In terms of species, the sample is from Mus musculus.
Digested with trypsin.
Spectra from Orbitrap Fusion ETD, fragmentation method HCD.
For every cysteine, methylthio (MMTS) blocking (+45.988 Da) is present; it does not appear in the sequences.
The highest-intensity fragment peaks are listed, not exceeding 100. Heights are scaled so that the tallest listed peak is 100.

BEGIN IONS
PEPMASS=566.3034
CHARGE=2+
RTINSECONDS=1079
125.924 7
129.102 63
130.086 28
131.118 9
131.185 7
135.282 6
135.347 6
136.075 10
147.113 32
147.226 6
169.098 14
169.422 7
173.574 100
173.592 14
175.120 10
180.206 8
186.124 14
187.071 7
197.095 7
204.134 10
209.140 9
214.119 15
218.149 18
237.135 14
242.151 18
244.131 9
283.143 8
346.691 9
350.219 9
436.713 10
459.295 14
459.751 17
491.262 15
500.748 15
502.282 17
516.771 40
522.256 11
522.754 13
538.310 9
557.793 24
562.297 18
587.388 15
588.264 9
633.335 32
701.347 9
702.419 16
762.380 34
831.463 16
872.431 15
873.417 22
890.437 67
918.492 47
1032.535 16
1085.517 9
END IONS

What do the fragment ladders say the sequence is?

The precursor ion at m/z 566.3034 carries charge 2+, so its neutral mass is 1130.592 Da.

y ions, from the C-terminus, starting at water plus a proton (19.018):
y1 147.113: +128.095 = K
y2 218.149: +71.036 = A
y? 459.295: +241.146 = a gap that fits L/I + Q (order open)
y? 587.388: +128.093 = K
y? 702.419: +115.031 = D
y? 831.463: +129.044 = E
y? 918.492: +87.029 = S
y? 1032.535: +114.043 = N
From the last y ion to the whole peptide (MH+): 99.06 = V

What the steps support is VNSEDK{241.146}AK; they leave the rest open.

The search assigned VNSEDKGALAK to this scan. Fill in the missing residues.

241.146 Da is GAL, whose residues add up to 241.143.
The peptide's calculated mass is 1130.593 Da.

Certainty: 99%
Annotated peaks: 129.10 -> y1-H2O, 130.09 -> y1-NH3, 147.11 -> y1, 186.12 -> a2, 197.10 -> b2-NH3, 214.12 -> b2, 218.15 -> y2, 242.15 -> int(GAL), 283.14 -> b3-H2O, 459.30 -> y5, 459.75 -> y9++, 516.77 -> y10++, 557.79 -> precursor-NH3++, 587.39 -> y6, 702.42 -> y7, 831.46 -> y8, 918.49 -> y9, 1032.54 -> y10